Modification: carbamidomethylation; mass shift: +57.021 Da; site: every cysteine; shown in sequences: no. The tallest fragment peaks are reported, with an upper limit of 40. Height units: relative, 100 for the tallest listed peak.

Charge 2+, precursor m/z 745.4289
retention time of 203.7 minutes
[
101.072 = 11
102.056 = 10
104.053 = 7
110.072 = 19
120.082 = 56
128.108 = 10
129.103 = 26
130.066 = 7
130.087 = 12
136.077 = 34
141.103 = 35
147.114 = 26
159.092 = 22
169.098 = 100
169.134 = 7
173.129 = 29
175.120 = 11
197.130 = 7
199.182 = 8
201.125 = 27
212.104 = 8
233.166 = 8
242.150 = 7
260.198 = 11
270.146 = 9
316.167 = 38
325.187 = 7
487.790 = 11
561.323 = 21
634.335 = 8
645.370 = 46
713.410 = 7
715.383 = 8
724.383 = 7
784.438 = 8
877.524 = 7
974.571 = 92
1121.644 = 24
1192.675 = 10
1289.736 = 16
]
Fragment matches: [(147.114, "y(1) +K"), (260.198, "y(2) +L"), (877.524, "y(7)"), (974.571, "y(8) +P"), (487.790, "y(8)++"), (1121.644, "y(9) +F"), (561.323, "y(9)++"), (1192.675, "y(10) +A"), (1289.736, "y(11) +P"), (645.370, "y(11)++"), (201.125, "b(2) +VT"), (129.103, "y(1)-H2O"), (130.087, "y(1)-NH3"), (173.129, "a(2)"), (141.103, "PA-CO internal"), (169.098, "PA internal"), (212.104, "PN internal"), (242.150, "LQ internal"), (270.146, "TPA internal"), (316.167, "PAF internal"), (325.187, "PNL internal"), (715.383, "PNLQYV internal"), (101.072, "immonium Q"), (120.082, "immonium F"), (136.077, "immonium Y")]
ID: VTPAFPNLQYVLK, secure
Chemical formula: C72H112N16O18 | Theoretical neutral mass: 1488.8341 Da | Precursor mass error: +6.2 ppm | Backbone bonds with an ion: 7 of 12 | From protein: Protocadherin Fat 2 (FAT2, Q9NYQ8) | Organism: Homo sapiens | Measured neutral mass: 1488.843 Da

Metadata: Sample source (organism): Homo sapiens. The protein sample was treated with trypsin for digestion. Fragmentation was carried out by HCD.